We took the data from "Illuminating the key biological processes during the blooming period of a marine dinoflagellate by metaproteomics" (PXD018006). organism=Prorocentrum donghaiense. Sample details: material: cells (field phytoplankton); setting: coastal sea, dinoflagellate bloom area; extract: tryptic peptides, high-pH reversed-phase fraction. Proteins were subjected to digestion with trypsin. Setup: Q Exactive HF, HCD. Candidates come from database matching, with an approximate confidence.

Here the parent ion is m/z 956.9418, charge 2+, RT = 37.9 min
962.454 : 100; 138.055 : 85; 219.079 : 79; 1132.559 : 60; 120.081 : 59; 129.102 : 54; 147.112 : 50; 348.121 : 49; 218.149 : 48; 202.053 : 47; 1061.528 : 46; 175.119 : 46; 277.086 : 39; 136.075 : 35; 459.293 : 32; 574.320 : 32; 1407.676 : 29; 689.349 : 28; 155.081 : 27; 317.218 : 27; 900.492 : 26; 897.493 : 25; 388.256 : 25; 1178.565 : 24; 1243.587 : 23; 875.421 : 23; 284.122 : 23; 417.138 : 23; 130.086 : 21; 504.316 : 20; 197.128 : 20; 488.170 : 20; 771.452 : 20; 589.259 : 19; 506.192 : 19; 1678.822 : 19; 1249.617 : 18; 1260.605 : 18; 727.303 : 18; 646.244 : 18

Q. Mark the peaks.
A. imm. F 120.08 | y1-18 129.10 | y1-17 130.09 | y1 147.11 | b2-64 155.08 | y2 218.15 | b2 219.08 | M(ox)E internal 277.09 | b3-64 284.12 | y3 317.22 | b3 348.12 | y4 388.26 | b4-18 417.14 | y5 459.29 | b5 506.19 | y6 574.32 | b6-64 589.26 | y7 689.35 | y8 875.42 | y9 962.45 | y10 1061.53 | y11 1132.56 | y12-17 1243.59 | y12 1260.61 | y13 1407.68

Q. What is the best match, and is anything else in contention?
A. AM(ox)ESAFQAVSWDDAAVAK
How sure: secure, 99%

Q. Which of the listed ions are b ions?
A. b2, b3 and b5.

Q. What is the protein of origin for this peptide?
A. ATPTG10-like domain-containing protein (PCOR1329_LOCUS69107, A0ABN9WNQ5, Prorocentrum cordatum), residues 37 to 54.